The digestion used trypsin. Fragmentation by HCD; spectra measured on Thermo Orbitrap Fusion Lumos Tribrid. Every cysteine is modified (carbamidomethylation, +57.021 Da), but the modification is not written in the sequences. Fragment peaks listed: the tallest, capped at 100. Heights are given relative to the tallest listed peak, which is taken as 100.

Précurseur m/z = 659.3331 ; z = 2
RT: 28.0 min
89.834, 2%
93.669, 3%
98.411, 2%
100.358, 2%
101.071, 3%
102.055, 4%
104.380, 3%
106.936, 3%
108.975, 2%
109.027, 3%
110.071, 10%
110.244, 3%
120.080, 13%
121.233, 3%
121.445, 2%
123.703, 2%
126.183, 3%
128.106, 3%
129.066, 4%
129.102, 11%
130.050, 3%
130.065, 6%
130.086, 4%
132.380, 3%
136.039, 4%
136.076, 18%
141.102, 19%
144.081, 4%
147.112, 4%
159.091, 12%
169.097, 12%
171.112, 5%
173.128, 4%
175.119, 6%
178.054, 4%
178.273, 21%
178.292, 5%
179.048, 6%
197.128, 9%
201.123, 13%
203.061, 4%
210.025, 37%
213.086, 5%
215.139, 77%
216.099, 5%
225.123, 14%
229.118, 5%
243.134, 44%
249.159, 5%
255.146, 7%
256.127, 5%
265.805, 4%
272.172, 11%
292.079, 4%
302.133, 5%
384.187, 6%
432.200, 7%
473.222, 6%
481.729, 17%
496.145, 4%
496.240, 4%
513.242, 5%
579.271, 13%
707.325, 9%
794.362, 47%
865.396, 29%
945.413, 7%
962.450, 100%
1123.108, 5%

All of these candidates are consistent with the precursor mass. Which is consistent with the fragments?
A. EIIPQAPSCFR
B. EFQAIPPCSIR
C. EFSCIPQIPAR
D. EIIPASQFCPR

D, sequence EIIPASQFCPR. b and y ions matched to peaks: 5 for A, 1 for B, 1 for C and 10 for D.

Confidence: 99%
Fragment matches: y(1) = 175.119, y(2) = 272.172, y(3) = 432.200, y(4) = 579.271, y(5) = 707.325, y(6) = 794.362, y(7) = 865.396, y(8) = 962.450, y(8)^2+ = 481.729, b(2) = 243.134, y(2)-NH3 = 255.146, b(2)-H2O = 225.123, a(1) = 102.055, a(2) = 215.139, int PA-CO = 141.102, int PA = 169.097, int SQ = 216.099, int PAS = 256.127, int PASQ = 384.187, imm. Q = 101.071, imm. F = 120.080